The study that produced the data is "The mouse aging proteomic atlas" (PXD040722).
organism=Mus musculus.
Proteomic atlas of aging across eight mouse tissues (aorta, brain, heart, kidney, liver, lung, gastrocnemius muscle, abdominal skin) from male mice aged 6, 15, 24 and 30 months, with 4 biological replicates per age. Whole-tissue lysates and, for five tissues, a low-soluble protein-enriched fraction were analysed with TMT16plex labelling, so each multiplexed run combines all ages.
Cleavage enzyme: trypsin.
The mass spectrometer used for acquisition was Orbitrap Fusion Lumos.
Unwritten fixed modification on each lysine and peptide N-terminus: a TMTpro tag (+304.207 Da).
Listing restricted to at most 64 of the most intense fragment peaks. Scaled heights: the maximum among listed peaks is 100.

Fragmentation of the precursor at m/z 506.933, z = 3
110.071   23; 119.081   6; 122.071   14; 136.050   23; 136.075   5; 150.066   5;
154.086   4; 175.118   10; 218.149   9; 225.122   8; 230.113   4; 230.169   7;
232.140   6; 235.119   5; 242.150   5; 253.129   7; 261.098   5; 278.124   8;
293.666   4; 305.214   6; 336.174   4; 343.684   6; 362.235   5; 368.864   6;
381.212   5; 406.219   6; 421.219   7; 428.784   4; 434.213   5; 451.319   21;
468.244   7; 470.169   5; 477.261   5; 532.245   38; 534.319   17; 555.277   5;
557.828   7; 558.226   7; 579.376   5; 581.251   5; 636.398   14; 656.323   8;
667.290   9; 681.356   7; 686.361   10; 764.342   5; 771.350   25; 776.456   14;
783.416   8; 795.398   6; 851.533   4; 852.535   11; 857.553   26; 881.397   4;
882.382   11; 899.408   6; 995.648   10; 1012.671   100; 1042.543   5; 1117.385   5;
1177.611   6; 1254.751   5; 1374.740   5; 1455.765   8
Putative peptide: SM(+31.99)TDVLTM(+15.99)LR (unlikely)
Observed mass: 1517.777 Da
Assigned peaks:
175.118,y1
305.214,cleaved tag
555.277,b2
656.323,b3
771.350,b4